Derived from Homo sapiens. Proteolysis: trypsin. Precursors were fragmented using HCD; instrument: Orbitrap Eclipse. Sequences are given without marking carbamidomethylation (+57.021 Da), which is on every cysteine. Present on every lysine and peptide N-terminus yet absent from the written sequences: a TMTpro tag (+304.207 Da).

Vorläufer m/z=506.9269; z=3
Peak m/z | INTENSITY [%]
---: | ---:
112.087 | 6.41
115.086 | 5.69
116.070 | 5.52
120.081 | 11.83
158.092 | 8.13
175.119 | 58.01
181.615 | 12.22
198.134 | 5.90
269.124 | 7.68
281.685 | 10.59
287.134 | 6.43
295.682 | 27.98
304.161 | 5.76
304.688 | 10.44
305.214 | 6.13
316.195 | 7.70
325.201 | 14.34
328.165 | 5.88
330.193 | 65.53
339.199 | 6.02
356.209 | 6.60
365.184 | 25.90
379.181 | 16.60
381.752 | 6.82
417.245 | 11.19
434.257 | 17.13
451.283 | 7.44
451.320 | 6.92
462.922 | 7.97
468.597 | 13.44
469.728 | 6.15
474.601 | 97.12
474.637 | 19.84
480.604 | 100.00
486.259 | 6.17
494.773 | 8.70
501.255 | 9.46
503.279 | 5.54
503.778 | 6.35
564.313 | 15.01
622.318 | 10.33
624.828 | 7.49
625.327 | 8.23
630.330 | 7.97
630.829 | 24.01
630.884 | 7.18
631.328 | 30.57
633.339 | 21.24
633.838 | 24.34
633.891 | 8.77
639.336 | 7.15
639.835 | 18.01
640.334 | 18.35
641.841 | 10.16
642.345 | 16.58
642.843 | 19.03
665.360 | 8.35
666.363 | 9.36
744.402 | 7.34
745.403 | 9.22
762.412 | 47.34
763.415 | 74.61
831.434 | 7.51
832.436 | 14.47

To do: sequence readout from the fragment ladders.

The precursor ion at m/z 506.9269 carries charge 3+, so its neutral mass is 1517.759 Da.

The y ladder begins at 19.018 (water plus a proton) and is read from the C-terminus:
y1 175.119: +156.101 = R
y2 304.161: +129.042 = E
y3 417.245: +113.084 = L/I
y4 564.313: +147.068 = F
y5 665.360: +101.047 = T
y6 762.412: +97.052 = P
Final y -> MH+: 756.35 = unidentified residues

The steps fix {756.35}PTFLER, where a mass stands for residues that they leave open. Mass does not tell L from I, so L stands for either.

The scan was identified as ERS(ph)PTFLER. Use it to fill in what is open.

756.35 Da is (tmtpro)-ERS(ph), whose residues add up to 756.349.
Whole peptide: calculated 1517.756 Da, measured 1517.759.

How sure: 99%
Peak assignments:
  112.087 immonium R-NH3
  120.081 immonium F
  158.092 y1-NH3
  175.119 y1
  287.134 y2-NH3
  295.682 b2 2+
  304.161 y2
  305.214 intact tag
  330.193 b3-H3PO4 2+
  379.181 b3 2+
  417.245 y3
  434.257 b1
  564.313 y4
  665.360 y5
  744.402 y6-H2O
  762.412 y6
  831.434 y7-H3PO4